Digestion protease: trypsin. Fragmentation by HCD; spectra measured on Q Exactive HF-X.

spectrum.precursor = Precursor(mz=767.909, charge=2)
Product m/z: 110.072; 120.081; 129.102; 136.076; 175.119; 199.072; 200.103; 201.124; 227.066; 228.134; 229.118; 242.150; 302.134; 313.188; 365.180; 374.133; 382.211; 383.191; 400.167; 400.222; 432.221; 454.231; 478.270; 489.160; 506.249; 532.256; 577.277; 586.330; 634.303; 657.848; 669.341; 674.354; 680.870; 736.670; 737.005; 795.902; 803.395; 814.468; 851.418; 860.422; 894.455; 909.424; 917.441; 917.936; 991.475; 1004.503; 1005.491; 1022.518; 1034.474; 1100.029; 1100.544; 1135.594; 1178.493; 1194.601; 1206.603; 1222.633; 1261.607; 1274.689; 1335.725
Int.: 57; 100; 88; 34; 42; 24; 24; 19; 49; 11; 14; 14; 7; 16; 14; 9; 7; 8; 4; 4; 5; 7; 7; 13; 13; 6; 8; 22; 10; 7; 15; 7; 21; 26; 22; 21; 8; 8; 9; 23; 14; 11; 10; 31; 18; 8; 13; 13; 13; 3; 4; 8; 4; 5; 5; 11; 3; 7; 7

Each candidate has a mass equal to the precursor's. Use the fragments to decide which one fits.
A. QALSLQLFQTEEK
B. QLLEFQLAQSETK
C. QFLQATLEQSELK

Candidate A. Per candidate, the matched b and y ions number 10 for A, 1 for B and 0 for C.

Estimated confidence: confident
Matched peaks: 120.081 = immonium F | 129.102 = y1-H2O | 200.103 = b2 | 313.188 = b3 | 894.455 = y7 | 1005.491 = y8-NH3 | 506.249 = y4 | 1022.518 = y8 | 1222.633 = y10 | 634.303 = y5 | 383.191 = b4-NH3 | 1135.594 = y9 | 1004.503 = y8-H2O | 382.211 = b4-H2O | 1335.725 = y11 | 400.222 = b4